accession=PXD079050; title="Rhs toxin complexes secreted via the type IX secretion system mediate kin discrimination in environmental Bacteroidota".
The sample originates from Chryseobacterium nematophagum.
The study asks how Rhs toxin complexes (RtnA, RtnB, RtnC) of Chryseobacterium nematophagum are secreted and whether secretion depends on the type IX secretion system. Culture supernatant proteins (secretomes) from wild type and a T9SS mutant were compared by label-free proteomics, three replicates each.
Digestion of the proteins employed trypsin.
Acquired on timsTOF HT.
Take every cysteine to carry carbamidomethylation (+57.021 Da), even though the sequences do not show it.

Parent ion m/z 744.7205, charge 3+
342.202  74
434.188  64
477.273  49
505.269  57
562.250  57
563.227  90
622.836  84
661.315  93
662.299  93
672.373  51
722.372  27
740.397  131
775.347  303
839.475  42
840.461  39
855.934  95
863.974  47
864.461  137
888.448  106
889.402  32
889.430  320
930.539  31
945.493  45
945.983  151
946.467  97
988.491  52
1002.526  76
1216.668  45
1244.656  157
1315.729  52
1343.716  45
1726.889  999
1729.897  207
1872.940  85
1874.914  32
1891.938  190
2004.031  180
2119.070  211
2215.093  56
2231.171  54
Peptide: LDIYPTKVEGQVINVEGN[+0.9840]DK
Probability: 80%
Competing matches: LDIYPTKVEGQVIN[+0.9840]VEGNDK (15%)
These differ only in where the modification sits.
Labelled peaks, assuming the first: 889.430 is y8, 2119.070 is y19, 2004.031 is y18, 1244.656 is b11, 945.983 is y17^2, 864.461 is y16^2, 855.934 is y16-NH3^2, 662.299 is y6, 563.227 is y5, 1872.940 is y17-H2O, 622.836 is b11^2, 1002.526 is y18^2, 342.202 is b3, 434.188 is y4, 505.269 is b4, 1315.729 is a12, 988.491 is y9, 672.373 is b12^2, 477.273 is a4, 1216.668 is a11, 1343.716 is b12, 930.539 is b8